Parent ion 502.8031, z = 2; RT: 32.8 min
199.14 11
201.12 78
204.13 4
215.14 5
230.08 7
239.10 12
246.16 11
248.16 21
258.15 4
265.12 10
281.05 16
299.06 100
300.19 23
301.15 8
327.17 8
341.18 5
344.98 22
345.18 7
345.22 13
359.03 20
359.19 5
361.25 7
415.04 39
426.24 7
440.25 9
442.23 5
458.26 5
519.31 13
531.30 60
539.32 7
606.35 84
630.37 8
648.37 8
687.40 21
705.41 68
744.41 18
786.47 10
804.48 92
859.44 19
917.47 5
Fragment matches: y2 at 248.16, y3 at 361.25, y5 at 519.31, y6 at 606.35, y7 at 705.41, y8 at 804.48, b2 at 201.12, b3 at 300.19, y8-H2O at 786.47, internal VV at 199.14, internal TI at 215.14, internal VSGT at 345.18, internal SGTI at 359.19
What it could be:
1. SIVVSGTITK	99%
Bond coverage: 6 of 9
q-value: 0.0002
Protein match: DUF4410 domain-containing protein (CT1283, Q8KCX4)
Species: Chlorobaculum tepidum
Observed mass: 1003.592 Da

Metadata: The sample comes from Chlorobaculum tepidum TLS. Recorded for this sample: material: extracellular sulfur globules; time: 20 hours post incubation. Digestion was done with trypsin. Fragment ions were generated by HCD.